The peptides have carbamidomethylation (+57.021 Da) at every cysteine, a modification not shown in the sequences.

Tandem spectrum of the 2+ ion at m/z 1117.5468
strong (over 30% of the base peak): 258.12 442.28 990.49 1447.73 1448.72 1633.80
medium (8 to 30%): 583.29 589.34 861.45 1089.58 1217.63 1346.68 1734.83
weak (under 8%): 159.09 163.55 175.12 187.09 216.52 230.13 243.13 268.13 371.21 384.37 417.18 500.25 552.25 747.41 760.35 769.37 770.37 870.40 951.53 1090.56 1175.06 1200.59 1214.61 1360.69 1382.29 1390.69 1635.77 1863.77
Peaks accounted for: 442.28 (y4), 589.34 (y5 +F), 747.41 (y7 +GT), 861.45 (y8 +N), 990.49 (y9 +E), 1089.58 (y10 +V), 1217.63 (y11 +Q), 1346.68 (y12 +E), 1447.73 (y13 +T), 1633.80 (y14 +W), 1734.83 (y15 +T), 258.12 (b2 +AW), 371.21 (b3 +I), 500.25 (b4 +E), 1200.59 (y11-17), 583.29 (b5-18), 769.37 (b6-18), 870.40 (b7-18), 230.13 (a2), 243.13 (int. IE), 417.18 (int. ETW), 159.09 (immonium W), 1448.72 (y13 13C)
Candidate: AWIETWTEQVENGTFPGRI, 0.99
Modifications: none
Calculated mass: 2233.0804 Da
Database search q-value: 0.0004
Protein: Cytochrome c oxidase subunit (NEMVEDRAFT_v1g236414, A7RJL7)
Location: 64-82

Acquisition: The analysed material came from Nematostella vectensis. The digesting enzyme was trypsin. The instrument in this experiment was Q Exactive. Multiply charged fragments may be listed at their singly charged m/z, since the data were charge-deconvoluted.